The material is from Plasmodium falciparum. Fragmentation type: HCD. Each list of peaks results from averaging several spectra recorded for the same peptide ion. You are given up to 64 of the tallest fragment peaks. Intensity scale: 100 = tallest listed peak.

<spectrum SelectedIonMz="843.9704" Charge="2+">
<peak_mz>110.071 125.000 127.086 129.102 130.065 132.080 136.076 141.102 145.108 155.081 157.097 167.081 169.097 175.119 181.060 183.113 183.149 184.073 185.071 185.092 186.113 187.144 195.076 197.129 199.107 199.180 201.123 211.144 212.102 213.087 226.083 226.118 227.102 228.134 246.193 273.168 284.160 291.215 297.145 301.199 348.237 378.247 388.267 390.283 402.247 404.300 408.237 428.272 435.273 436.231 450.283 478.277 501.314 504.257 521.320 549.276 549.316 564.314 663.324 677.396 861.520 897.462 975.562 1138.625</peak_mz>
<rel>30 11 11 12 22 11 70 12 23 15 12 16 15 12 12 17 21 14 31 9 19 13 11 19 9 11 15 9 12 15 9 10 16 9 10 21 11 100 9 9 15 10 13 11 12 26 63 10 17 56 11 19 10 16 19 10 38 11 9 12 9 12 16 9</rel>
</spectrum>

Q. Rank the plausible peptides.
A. [iTRAQ4plex]-GAYIYNALIEFIR 0.99

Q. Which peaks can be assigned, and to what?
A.
* 136.076 = imm. Y
* 408.237 = a3+
* 436.231 = b3+
* 549.316 = b4+
* 145.108 = intact tag
* 273.168 = b2+
* 521.320 = a4+
* 435.273 = y3+
* 975.562 = y8+
* 677.396 = y5+
* 175.119 = y1+
* 897.462 = b7+
* 564.314 = y4+
* 1138.625 = y9+
* 861.520 = y7+

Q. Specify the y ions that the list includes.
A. y1, y3, y4, y5, y7, y8 and y9.

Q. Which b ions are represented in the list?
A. b2, b3, b4 and b7.

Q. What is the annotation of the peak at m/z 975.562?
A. m/z 975.562, ion y8+, the last 8 residues (NALIEFIR), charge 1+.